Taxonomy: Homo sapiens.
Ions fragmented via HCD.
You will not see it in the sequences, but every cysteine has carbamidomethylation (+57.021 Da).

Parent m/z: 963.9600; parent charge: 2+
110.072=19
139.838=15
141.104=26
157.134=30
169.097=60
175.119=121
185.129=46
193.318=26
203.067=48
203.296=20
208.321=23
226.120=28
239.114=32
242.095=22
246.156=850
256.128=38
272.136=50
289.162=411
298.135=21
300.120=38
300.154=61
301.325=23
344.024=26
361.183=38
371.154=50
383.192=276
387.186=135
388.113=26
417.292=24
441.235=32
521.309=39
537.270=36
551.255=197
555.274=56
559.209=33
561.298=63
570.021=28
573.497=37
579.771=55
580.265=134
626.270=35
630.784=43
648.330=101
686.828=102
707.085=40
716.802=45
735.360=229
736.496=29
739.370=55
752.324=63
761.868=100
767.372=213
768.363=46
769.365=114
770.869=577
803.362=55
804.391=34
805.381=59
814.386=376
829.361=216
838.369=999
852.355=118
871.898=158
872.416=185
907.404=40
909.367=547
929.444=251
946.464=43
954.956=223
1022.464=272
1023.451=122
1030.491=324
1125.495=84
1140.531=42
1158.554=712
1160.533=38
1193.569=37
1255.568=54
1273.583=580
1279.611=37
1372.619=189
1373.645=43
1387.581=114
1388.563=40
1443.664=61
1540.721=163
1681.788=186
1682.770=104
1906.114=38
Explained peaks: 175.119 -> y(1), 246.156 -> y(2), 361.183 -> y(3), 561.298 -> y(5), 648.330 -> y(6), 735.360 -> y(7), 872.416 -> y(8), 929.444 -> y(9), 1030.491 -> y(10), 1158.554 -> y(12), 579.771 -> y(12)^2, 1273.583 -> y(13), 1372.619 -> y(14), 686.828 -> y(14)^2, 1443.664 -> y(15), 1540.721 -> y(16), 770.869 -> y(16)^2, 814.386 -> y(17)^2, 871.898 -> y(18)^2, 907.404 -> y(19)^2, 185.129 -> b(2), 300.154 -> b(3), 387.186 -> b(4), 555.274 -> b(6), 769.365 -> b(8), 1279.611 -> b(14), 1681.788 -> b(18), 1140.531 -> y(12)-H2O, 1255.568 -> y(13)-H2O, 761.868 -> y(16)-H2O^2, 805.381 -> y(17)-H2O^2, 537.270 -> b(6)-H2O, 157.134 -> a(2), 954.956 -> precursor-H2O^2, 141.104 -> int(PA-CO), 169.097 -> int(PA), 203.067 -> int(DS), 256.128 -> int(SPA), 300.120 -> int(DSP), 371.154 -> int(ADSP), 383.192 -> int(PAVN[Deamidated]), 110.072 -> immonium H
Hits: {"LADSPAVN[Deamidated]GATGHSSSLDAR": "99%"}
Calculated monoisotopic mass: 1925.9079 Da
Precursor mass error: -1.3 ppm
Share of listed intensity explained: 59%
Bond coverage: 17 of 19
Organism: Homo sapiens